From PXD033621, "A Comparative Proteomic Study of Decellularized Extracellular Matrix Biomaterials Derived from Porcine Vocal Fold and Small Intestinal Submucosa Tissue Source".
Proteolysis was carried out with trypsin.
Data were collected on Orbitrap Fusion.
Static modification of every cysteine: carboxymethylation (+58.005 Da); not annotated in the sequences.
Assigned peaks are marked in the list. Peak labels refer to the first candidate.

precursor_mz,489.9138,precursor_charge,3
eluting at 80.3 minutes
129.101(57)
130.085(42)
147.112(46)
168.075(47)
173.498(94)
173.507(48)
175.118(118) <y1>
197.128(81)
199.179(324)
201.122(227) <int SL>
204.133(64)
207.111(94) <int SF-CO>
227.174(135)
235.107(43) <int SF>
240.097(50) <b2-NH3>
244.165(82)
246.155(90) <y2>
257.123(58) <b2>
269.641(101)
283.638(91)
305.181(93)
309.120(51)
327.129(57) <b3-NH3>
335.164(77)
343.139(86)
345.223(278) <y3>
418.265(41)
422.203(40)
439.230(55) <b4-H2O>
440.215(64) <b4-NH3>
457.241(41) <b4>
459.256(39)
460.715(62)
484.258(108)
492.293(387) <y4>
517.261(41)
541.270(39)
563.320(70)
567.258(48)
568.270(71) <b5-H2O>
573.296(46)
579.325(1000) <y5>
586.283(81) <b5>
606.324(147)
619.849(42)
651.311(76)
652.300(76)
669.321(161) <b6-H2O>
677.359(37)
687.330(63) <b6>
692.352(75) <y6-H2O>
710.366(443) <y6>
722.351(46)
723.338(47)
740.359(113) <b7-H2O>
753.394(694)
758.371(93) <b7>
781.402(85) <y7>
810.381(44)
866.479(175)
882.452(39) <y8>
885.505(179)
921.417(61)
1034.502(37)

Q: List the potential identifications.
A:
#1 QQSLETAMSFVAR (confidence 99%)

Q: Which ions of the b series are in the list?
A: b2, b4, b5, b6 and b7.

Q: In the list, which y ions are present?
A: y1, y2, y3, y4, y5, y6, y7 and y8.

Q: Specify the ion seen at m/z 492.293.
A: At m/z 492.293 the ion is y4, which denotes the last 4 residues (FVAR), charge 1+.

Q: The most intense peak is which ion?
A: At m/z 579.325: y5, corresponding to the last 5 residues (SFVAR), charge 1+.